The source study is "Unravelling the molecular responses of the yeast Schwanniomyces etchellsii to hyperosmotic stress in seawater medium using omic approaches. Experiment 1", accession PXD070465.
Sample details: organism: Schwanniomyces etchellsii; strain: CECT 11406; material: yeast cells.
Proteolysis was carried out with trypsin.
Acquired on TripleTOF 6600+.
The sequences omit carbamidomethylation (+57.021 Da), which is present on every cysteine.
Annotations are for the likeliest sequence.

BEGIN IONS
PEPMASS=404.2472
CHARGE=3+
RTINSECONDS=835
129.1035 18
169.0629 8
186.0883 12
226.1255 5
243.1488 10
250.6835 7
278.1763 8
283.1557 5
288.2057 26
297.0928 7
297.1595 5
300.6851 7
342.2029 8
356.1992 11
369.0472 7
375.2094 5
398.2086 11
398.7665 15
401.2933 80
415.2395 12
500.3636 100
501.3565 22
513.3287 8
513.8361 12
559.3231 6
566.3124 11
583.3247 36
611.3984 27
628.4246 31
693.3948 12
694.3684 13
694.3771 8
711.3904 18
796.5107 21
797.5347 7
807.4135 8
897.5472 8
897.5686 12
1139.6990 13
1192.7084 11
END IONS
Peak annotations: 288.2057: y2 | 401.2933: y3 | 500.3636: y4 | 250.6835: y4^2+ | 628.4246: y5 | 796.5107: y7 | 398.7665: y7^2+ | 897.5472: y8 | 513.3287: y9^2+ | 1139.6990: y10 | 186.0883: b2 | 415.2395: b4 | 583.3247: b6 | 711.3904: b7 | 356.1992: b7^2+ | 611.3984: y5-17 | 169.0629: b2-17 | 297.1595: b3-17 | 398.2086: b4-17 | 283.1557: b6-18^2+ | 694.3684: b7-17 | 243.1488: int NK
Possible identities:
1. ANKTPAQVLLR (confidence 0.99)
PTMs: none | Calculated monoisotopic mass: 1209.7194 Da | Mass error: +0.3 ppm | Matched intensity: 73% | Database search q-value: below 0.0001 | Measured neutral mass: 1209.720 Da | Order not fixed by the main ion series: P5-A6, L10-R11